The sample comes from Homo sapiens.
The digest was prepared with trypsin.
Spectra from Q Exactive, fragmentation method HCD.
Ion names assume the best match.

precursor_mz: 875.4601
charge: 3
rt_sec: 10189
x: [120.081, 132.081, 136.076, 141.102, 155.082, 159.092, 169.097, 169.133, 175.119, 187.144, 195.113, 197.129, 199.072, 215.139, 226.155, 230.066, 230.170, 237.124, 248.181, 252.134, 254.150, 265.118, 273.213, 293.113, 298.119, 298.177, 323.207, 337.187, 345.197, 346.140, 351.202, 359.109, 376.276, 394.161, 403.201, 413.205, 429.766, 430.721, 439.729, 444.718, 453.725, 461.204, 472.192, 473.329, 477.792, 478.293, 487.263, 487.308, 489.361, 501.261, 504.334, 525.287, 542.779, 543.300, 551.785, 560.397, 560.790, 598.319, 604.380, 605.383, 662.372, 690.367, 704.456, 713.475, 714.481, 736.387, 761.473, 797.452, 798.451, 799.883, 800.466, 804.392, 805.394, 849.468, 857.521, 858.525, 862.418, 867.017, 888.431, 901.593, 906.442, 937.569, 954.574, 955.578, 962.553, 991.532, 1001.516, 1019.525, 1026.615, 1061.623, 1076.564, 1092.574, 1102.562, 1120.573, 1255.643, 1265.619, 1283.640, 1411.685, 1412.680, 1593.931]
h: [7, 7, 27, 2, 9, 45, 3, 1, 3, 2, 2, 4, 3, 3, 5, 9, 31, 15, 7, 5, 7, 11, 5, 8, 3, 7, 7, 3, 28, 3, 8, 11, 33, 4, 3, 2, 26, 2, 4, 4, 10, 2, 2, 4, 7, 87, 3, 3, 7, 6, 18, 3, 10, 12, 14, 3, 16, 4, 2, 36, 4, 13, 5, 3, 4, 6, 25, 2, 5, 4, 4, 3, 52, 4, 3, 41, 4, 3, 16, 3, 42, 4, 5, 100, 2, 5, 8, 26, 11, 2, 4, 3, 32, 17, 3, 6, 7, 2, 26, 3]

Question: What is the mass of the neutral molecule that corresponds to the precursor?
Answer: 2623.358 Da, i.e. (m/z − 1.00728) × 3.

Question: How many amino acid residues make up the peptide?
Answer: Its length is 19 residues.

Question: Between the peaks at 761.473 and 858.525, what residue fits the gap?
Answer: Here the gap is 97.052, a match for proline (P) with its residue mass of 97.053.

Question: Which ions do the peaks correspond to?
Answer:
- 376.276: y1
- 504.334: y2
- 605.383: y3
- 704.456: y4
- 761.473: y5
- 858.525: y6
- 429.766: y6²⁺
- 955.578: y7
- 478.293: y7²⁺
- 1026.615: y8
- 345.197: b1
- 543.300: b3
- 690.367: b4
- 805.394: b5
- 906.442: b6
- 1019.525: b7
- 1120.573: b8
- 1283.640: b9
- 1412.680: b10
- 487.308: y2-NH3
- 937.569: y7-H2O
- 662.372: y10-H2O²⁺
- 525.287: b3-H2O
- 888.431: b6-H2O
- 1001.516: b7-H2O
- 1102.562: b8-H2O
- 1265.619: b9-H2O
- 991.532: a7
- 1092.574: a8
- 1255.643: a9
- 141.102: internal-AP-CO
- 155.082: internal-PG
- 169.097: internal-AP
- 187.144: internal-TI-CO
- 195.113: internal-PP
- 197.129: internal-TI-H2O
- 215.139: internal-TI
- 237.124: internal-TY-CO
- 252.134: internal-PPG
- 254.150: internal-PGV
- 265.118: internal-TY
- 293.113: internal-YE
- 351.202: internal-PPGV
- 394.161: internal-TYE
- 461.204: internal-PTFD
- 120.081: immonium F
- 136.076: immonium Y
- 159.092: immonium W
- 230.170: intact tag

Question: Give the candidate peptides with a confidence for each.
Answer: [+229.1629]-DPTFDTITYEWAPPGVTQK[+229.1629] (almost certain, 99%)

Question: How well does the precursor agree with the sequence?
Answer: m/z (calc) = 875.4598; error = +0.3 ppm.

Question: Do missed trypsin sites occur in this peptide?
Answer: No site was missed.

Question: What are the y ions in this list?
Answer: y1, y2, y3, y4, y5, y6, y7 and y8.